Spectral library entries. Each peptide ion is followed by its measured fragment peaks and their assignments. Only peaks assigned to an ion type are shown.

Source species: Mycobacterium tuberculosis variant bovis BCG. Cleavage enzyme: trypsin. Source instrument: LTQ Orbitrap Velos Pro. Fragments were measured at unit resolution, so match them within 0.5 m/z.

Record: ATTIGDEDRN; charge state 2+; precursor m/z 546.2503
173.08 : 738 b2+
256.06 : 1447 b3-H2O+
271.15 : 831 y2-H2O+
289.13 : 700 y2+
353.14 : 1175 y6++
369.18 : 1974 b4-H2O+
387.20 : 1007 b4+
404.08 : 847 y3+
426.23 : 445 b5-H2O+
451.30 : 3202 y8-H2O++
460.24 : 3139 y8++
533.24 : 1522 y4+
537.35 : 5928 precursor-H2O++
648.20 : 1709 y5+
705.26 : 10000 y6+
706.25 : 1311 y6+ iso1
818.34 : 1867 y7+
919.37 : 1539 y8+
959.41 : 787 b9+
Confidence in the match: 0.99

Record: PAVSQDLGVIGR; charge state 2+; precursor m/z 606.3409
232.14 : 1528 y2+
268.14 : 2092 b3+
337.21 : 547 b4-H2O+
345.25 : 2708 y3+
355.17 : 761 b4+
444.31 : 1085 y4+
501.34 : 4668 y5+
502.33 : 764 y5+ iso1
580.32 : 808 b6-H2O+
596.99 : 9531 precursor-H2O++
614.45 : 3511 y6+
615.44 : 880 y6+ iso1
711.41 : 1058 b7+
729.47 : 3955 y7+
730.42 : 1295 y7+ iso1
768.42 : 553 b8+
857.52 : 3159 y8+
858.51 : 1153 y8+ iso1
867.48 : 1696 b9+
868.52 : 640 b9+ iso1
944.54 : 10000 y9+
945.60 : 4097 y9+ iso1
980.56 : 1268 b10+
981.60 : 674 b10+ iso1
1037.56 : 2146 b11+
1038.59 : 1120 b11+ iso1
1043.62 : 4465 y10+
1044.63 : 2233 y10+ iso1
1114.66 : 836 y11+
1115.61 : 748 y11+ iso1
Confidence in the match: 0.99

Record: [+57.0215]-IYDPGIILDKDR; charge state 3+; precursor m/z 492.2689
175.16 : 264 y1+
306.19 : 2290 a2+
334.17 : 511 b2+
380.21 : 233 y6++
418.26 : 359 y3+
449.19 : 960 b3+
450.23 : 304 b3+ iso1
514.02 : 9468 y9++
533.36 : 612 y4+
571.53 : 10000 y10++
603.43 : 368 b5+
646.48 : 777 y5+
647.43 : 219 y5+ iso1
653.06 : 9624 y11++
716.40 : 559 b6+
717.41 : 170 b6+ iso1
759.49 : 442 y6+
829.50 : 233 b7+
Confidence in the match: 0.85

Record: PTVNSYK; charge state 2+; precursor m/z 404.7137
129.13 : 616 y1-H2O+
136.09 : 184 immonium Y
147.03 : 544 y1+
171.07 : 1749 a2+
181.06 : 542 b2-H2O+
199.04 : 1993 b2+
280.20 : 566 b3-H2O+
310.20 : 341 y2+
395.91 : 3716 precursor-H2O++
412.35 : 215 b4+
481.30 : 312 b5-H2O+
499.35 : 482 b5+
511.29 : 2195 y4+
512.27 : 897 y4+ iso1
610.34 : 10000 y5+
611.33 : 2800 y5+ iso1
644.34 : 588 b6-H2O+
662.43 : 435 b6+
693.42 : 432 y6-H2O+
711.38 : 6597 y6+
712.40 : 2563 y6+ iso1
Confidence in the match: 0.99

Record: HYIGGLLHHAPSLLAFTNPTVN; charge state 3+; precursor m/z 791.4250
430.27 : 679 y4+
642.42 : 840 b12++
714.67 : 1660 b20+++
741.71 : 10000 y14++
747.78 : 1066 b21+++
755.66 : 952 b14++
864.74 : 1306 b16++
915.23 : 888 b17++
972.28 : 6603 b18++
1062.36 : 2269 b20-H2O++
1071.33 : 1249 b20++
1120.89 : 1111 b21++
Confidence in the match: 0.99